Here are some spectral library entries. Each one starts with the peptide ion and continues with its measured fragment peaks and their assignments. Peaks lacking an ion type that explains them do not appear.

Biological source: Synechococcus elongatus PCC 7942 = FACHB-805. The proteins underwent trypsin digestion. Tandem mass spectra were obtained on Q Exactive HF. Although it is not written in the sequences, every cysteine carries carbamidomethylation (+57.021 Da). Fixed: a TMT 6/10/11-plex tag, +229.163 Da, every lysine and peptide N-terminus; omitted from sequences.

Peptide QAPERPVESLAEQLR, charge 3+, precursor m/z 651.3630
m/z=112.087 | relInt=221 | assignment=imm. R-NH3
m/z=158.093 | relInt=254 | assignment=y1-NH3
m/z=169.134 | relInt=198 | assignment=int(PV-CO)
m/z=175.119 | relInt=869 | assignment=y1
m/z=197.129 | relInt=150 | assignment=int(PV)
m/z=199.108 | relInt=66 | assignment=int(PE-CO)
m/z=227.103 | relInt=78 | assignment=int(PE)
m/z=230.170 | relInt=999 | assignment=tag ion
m/z=271.177 | relInt=90 | assignment=y2-NH3
m/z=326.171 | relInt=78 | assignment=int(PVE)
m/z=330.234 | relInt=110 | assignment=a1
m/z=358.229 | relInt=306 | assignment=b1
m/z=401.271 | relInt=65 | assignment=a2
m/z=406.235 | relInt=165 | assignment=b5²⁺
m/z=416.262 | relInt=143 | assignment=y3
m/z=429.266 | relInt=455 | assignment=b2
m/z=568.817 | relInt=64 | assignment=b8²⁺
m/z=612.332 | relInt=105 | assignment=b9²⁺
m/z=616.342 | relInt=106 | assignment=y5
m/z=649.364 | relInt=86 | assignment=y11²⁺
m/z=655.363 | relInt=99 | assignment=b4
m/z=668.875 | relInt=153 | assignment=b10²⁺
m/z=704.393 | relInt=191 | assignment=b11²⁺
m/z=729.425 | relInt=77 | assignment=y6
m/z=762.414 | relInt=72 | assignment=y13²⁺
m/z=768.915 | relInt=192 | assignment=b12²⁺
m/z=794.436 | relInt=170 | assignment=b5-NH3
m/z=797.930 | relInt=101 | assignment=y14²⁺
m/z=816.458 | relInt=210 | assignment=y7
m/z=832.944 | relInt=108 | assignment=b13²⁺
m/z=945.500 | relInt=180 | assignment=y8
m/z=1141.621 | relInt=349 | assignment=y10
Est. probability: 0.99